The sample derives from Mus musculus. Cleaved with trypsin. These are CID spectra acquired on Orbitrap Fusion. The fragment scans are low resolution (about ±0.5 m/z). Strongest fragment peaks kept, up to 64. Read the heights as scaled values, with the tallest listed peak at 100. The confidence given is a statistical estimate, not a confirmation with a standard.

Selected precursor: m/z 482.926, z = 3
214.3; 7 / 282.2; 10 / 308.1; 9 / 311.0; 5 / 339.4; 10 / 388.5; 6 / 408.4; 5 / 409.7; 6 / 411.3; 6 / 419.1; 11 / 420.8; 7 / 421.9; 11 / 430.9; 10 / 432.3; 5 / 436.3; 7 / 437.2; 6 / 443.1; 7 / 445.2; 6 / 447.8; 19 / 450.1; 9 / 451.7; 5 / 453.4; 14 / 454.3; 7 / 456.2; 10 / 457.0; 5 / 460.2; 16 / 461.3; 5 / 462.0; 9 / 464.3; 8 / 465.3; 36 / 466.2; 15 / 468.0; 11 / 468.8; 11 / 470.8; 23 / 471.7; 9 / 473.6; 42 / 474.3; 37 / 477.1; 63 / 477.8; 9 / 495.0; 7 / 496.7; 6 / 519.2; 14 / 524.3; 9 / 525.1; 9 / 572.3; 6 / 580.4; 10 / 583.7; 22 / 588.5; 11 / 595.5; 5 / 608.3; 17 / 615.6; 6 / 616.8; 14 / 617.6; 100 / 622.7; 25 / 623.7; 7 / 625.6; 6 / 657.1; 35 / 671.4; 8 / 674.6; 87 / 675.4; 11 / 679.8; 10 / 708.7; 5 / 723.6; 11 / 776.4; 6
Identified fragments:
b2	214.3
y2	282.2
y3	411.3
b4-H2O	419.1
y11+++	450.1
b8-H2O++	453.4
p-H2O+++	477.1
b9++	519.2
y4	524.3
b10++	583.7
y10++	617.6
y5	671.4
y11++	674.6
b7	776.4
Match: VNGR(+10.01)PLEM(+15.99)IEPR(+10.01) - 99%
Modifications: a heavy SILAC label on R4, oxidation on M8 and a heavy SILAC label on R12
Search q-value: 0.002
Protein: Small ribosomal subunit protein uS9 (Rps16, P14131)
Measured neutral mass: 1445.756 Da
Residues whose order the peaks leave open: G3-E7, P11-R12